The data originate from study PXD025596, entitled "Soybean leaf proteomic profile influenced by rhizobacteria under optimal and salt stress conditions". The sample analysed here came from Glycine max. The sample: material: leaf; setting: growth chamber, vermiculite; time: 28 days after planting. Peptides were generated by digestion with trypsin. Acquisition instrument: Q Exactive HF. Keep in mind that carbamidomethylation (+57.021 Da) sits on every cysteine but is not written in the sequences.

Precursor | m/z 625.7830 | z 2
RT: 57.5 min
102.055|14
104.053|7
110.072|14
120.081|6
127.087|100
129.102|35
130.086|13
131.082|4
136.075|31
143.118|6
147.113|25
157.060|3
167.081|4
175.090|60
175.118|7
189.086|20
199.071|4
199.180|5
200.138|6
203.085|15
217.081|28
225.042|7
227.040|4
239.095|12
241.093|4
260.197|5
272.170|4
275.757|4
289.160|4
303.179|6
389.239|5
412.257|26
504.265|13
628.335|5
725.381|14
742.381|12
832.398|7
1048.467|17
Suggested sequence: AMSEDNVDEIK
Certainty: 99%
Runners-up: none close
PTMs: none | Bond coverage: 6 of 10 | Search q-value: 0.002 | From protein: Heat shock 70 kDa protein, mitochondrial (LOC100814039, I1ME25) | Taxon: Glycine max | Order not fixed by the main ion series: A1-M2, S3-E4, D5-V7
Peak annotations:
- y1, 147.113
- y2, 260.197
- y3, 389.239
- y4, 504.265
- y7, 832.398
- b2, 203.085
- y1-H2O, 129.102
- y1-NH3, 130.086
- a2, 175.090
- immonium E, 102.055
- immonium M, 104.053